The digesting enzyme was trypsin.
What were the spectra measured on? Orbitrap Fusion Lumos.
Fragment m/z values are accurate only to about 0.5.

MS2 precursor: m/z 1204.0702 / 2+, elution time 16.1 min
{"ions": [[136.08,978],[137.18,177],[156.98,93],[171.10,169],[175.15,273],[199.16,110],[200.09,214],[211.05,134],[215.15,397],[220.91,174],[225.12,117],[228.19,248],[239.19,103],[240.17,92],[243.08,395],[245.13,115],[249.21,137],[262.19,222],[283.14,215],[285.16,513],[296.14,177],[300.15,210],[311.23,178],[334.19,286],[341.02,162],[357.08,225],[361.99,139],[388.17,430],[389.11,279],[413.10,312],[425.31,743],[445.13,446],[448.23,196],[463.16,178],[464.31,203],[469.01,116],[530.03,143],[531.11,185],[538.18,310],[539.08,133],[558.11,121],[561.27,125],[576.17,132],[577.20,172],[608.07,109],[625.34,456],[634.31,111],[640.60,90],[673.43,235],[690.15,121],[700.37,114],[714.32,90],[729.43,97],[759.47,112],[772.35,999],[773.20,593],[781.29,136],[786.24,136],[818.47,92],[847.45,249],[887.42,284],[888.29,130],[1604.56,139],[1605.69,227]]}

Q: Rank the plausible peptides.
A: ELYGINLSDGLSEEDFSIYSR - 0.99

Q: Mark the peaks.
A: y6 = 772.35; imm. Y = 136.08; y3 = 425.31; y6 isotope = 773.20; y5 = 625.34; b4-H2O = 445.13; b3-H2O = 388.17; a2 = 215.15; b2 = 243.08; y4 = 538.18; y7 = 887.42; y1 = 175.15; y11++ or b6-NH3 = 673.43; y2 = 262.19; b4 = 463.16; y14 = 1604.56; y4 isotope = 539.08; b5 = 576.17; y7 isotope = 888.29; b2-H2O = 225.12; y2-NH3 = 245.13; y13++ = 759.47

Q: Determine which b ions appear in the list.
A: b2, b4 and b5.

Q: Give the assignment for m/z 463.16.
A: That's b4 at m/z 463.16, in other words the first 4 residues (ELYG), charge 1+.

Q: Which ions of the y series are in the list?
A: y1, y2, y3, y4, y5, y6, y7, y13 and y14.